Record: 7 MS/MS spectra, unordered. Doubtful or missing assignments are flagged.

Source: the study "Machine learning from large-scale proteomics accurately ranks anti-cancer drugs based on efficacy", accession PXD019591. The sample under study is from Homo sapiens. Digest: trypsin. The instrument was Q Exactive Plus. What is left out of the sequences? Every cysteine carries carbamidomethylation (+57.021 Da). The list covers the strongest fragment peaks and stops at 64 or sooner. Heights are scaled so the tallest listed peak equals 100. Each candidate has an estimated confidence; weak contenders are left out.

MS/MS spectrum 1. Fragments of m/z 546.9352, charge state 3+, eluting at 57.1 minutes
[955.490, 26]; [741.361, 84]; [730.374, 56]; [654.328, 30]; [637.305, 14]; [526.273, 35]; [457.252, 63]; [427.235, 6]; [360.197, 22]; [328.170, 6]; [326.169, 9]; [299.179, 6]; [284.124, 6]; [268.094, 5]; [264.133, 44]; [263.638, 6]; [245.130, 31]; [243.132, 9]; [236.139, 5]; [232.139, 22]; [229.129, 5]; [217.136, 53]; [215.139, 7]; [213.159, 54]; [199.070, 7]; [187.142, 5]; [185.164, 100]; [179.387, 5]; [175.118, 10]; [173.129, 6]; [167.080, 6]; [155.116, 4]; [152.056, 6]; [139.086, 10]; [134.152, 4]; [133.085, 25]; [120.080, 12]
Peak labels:
y1 +R	175.118
y2 +G	232.139
y3 +Q	360.197
y4 +P	457.252
y4^2	229.129
b2 +LV	213.159
y5-H3PO4	526.273
y5-H3PO4^2	263.638
y6-H3PO4	654.328
y7-H3PO4	741.361
y9-H3PO4	955.490
a2	185.164
internal-TL-CO	187.142
internal-TL	215.139
internal-ML-CO	217.136
internal-LE	243.132
internal-ML	245.130
Best hit: LVMLETLSQS[+79.9663]PQGR, probability 0.90
PTMs: phosphorylation on S10; Matched intensity: 70%; Protein: Poly(rC)-binding protein 1 (PCBP1, Q15365); Residues: 164-177; Protein's organism: Homo sapiens

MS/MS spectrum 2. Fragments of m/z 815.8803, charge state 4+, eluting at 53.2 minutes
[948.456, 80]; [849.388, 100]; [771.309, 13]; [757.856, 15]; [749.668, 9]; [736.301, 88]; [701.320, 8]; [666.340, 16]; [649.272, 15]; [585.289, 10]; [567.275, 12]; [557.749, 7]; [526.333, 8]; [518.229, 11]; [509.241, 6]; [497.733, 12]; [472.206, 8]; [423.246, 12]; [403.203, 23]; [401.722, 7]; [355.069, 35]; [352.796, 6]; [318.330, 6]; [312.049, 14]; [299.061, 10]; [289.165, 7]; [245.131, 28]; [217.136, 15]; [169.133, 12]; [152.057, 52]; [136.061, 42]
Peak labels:
y2 +NR	289.165
y3 +N	403.203
y4 +D	518.229
y5 +M	649.272
y6 +S	736.301
y7 +L	849.388
y8 +V	948.456
Best hit: KVLYDAELS[+79.9663]QMQTHVSDTSVVLSMDNNR, probability 0.20; alternatively KVLYDAELSQMQTHVS[+79.9663]DTSVVLSMDNNR, probability 0.20; alternatively KVLY[+79.9663]DAELSQMQTHVSDTSVVLSMDNNR, probability 0.15; alternatively KVLYDAELSQMQTHVSDTS[+79.9663]VVLSMDNNR, probability 0.10; alternatively anything else, probability 0.35

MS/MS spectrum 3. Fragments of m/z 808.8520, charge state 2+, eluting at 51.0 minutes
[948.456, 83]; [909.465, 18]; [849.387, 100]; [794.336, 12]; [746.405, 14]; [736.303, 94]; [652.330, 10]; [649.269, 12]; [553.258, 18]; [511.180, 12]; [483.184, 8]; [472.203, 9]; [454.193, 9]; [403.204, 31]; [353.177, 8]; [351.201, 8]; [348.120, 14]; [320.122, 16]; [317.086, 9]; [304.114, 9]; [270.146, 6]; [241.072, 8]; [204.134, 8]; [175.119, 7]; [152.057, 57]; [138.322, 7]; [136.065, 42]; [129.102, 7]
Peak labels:
y1 +R	175.119
y3 +NN	403.204
y5 +MD	649.269
y6 +S	736.303
y7 +L	849.387
y8 +V	948.456
b5-H3PO4	472.203
Best hit: VSDT[+79.9663]SVVLSMDNNR, probability 0.45; alternatively VSDTS[+79.9663]VVLSMDNNR, probability 0.35; alternatively VS[+79.9663]DTSVVLSMDNNR, probability 0.15

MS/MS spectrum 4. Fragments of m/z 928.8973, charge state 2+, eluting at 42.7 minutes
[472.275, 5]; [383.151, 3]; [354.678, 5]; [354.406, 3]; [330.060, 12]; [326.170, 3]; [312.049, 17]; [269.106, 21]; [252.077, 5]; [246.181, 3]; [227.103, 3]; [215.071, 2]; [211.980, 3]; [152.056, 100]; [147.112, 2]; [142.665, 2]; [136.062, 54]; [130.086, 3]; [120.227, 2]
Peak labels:
y1 +K	147.112
y2 +V	246.181
y4 +PE	472.275
b2 +MH	269.106
b4 +GG	383.151
y1-NH3	130.086
Best hit: MHGGTGFAGIDSSS[+79.9663]PEVK, probability 0.55; alternatively MHGGTGFAGIDS[+79.9663]SSPEVK, probability 0.15; alternatively MHGGTGFAGIDSS[+79.9663]SPEVK, probability 0.10; alternatively MHGGT[+79.9663]GFAGIDSSSPEVK, probability 0.05
Protein: Poly(rC)-binding protein 1 (PCBP1, Q15365); Residues: 251-268; Protein's organism: Homo sapiens

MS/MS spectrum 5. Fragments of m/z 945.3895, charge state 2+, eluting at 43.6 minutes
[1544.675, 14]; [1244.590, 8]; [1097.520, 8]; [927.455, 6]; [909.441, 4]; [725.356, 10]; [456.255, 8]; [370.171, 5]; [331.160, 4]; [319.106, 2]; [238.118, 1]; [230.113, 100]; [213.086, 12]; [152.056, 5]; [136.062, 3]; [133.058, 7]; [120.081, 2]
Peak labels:
y2 +PN	230.113
y3 +T	331.160
b4	456.255
b7 +PGD	725.356
b9 +TT	927.455
y2-NH3	213.086
y4-H2O	370.171
b9-H2O	909.441
b11-H3PO4	1097.520
b12-H3PO4	1244.590
internal-CGT	319.106
immonium F	120.081
Best hit: EGLRPGDTTS[+79.9663]TFCGTPN, probability 0.50; alternatively EGLRPGDTTST[+79.9663]FCGTPN, probability 0.25; alternatively EGLRPGDT[+79.9663]TSTFCGTPN, probability 0.05; alternatively anything else, probability 0.20

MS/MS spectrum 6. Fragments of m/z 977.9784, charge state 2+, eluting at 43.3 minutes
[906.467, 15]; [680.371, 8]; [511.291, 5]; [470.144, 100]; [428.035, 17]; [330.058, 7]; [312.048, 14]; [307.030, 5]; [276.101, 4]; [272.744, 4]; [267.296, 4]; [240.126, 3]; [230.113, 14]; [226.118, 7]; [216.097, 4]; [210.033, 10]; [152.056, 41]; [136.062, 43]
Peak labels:
y2 +PN	230.113
y6	680.371
y8 +PE	906.467
b5-H2O	511.291
Best hit: LVNTTIT[+79.9663]PEPEPKPQPN, probability 0.50; alternatively anything else, probability 0.50

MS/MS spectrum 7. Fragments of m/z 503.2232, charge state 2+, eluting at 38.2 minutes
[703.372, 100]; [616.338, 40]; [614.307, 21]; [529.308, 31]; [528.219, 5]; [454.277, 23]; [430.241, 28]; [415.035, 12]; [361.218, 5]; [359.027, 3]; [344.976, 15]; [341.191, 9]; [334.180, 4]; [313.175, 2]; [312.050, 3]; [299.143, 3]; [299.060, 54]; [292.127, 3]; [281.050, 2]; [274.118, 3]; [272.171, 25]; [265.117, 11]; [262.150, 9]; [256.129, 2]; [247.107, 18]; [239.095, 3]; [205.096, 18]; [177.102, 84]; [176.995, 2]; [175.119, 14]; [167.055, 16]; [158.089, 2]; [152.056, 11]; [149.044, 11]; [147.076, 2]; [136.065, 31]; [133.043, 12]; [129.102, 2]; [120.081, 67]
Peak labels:
y1 +R	175.119
y2 +S	262.150
y3 +V	361.218
y4 +S[+79.9663]	528.219
b2 +GF	205.096
b3 +S	292.127
y1-NH3	158.089
y4-H3PO4	430.241
y5-H3PO4	529.308
y6-H3PO4	616.338
y7-H3PO4	703.372
b3-H2O	274.118
a2	177.102
immonium F	120.081
Best hit: GFSSVS[+79.9663]VSR, probability 0.99
PTMs: phosphorylation on S6; Matched intensity: 58%; Protein: Keratin, type II cytoskeletal 6A (KRT6A, P02538); Residues: 32-40; Protein's organism: Homo sapiens